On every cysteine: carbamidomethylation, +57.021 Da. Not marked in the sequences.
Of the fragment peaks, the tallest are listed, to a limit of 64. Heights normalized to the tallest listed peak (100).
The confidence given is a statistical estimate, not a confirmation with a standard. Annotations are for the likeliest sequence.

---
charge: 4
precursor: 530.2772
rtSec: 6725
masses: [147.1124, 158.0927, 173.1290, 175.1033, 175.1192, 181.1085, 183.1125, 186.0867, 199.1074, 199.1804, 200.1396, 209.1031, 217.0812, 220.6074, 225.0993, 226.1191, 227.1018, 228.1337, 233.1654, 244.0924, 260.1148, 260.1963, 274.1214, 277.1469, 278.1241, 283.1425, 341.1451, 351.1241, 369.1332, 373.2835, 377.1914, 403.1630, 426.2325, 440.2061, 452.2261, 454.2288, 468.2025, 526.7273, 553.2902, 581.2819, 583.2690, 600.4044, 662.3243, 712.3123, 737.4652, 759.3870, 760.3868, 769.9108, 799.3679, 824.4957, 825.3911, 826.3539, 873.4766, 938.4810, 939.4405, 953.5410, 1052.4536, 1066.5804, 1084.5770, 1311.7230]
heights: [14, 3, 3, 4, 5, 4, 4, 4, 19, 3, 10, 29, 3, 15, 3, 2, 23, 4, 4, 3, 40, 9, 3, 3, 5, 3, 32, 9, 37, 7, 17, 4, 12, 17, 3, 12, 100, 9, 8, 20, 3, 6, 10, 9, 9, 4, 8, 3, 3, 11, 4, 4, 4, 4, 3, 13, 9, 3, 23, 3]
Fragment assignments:
  147.11 y1
  181.11 a2
  199.11 int. PE-CO
  200.14 int. NI-CO
  209.10 b2
  217.08 int. ES
  225.10 int. SH
  227.10 int. PE
  228.13 int. NI
  244.09 int. EN
  260.20 y2
  341.15 int. PEN
  351.12 b3-H2O
  369.13 b3
  373.28 y3
  440.21 a4
  452.23 int. SHNI
  454.23 int. IPEN
  468.20 b4
  553.29 a5
  581.28 b5
  583.27 b10 2+
  600.40 y5
  737.47 y6
  824.50 y7
  953.54 y8
  1066.58 y9-H2O
  1084.58 y9
  1311.72 y11
Interpretation: HACVIPENIMESHNIILK, 99%
Modified residues: only the fixed ones
Monoisotopic mass: 2117.0762 Da
Error: +1.7 ppm
Share of listed intensity explained: 68%
Backbone bonds with an ion: 13 of 17
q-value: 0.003
Measured neutral mass: 2117.080 Da
Termini: one end was not made by the enzyme
Residues whose order the peaks leave open: H1-A2, P6-E7, N8-I9, N14-I15

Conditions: Digestion protease: trypsin. The experiment used Q Exactive Plus as its mass spectrometer.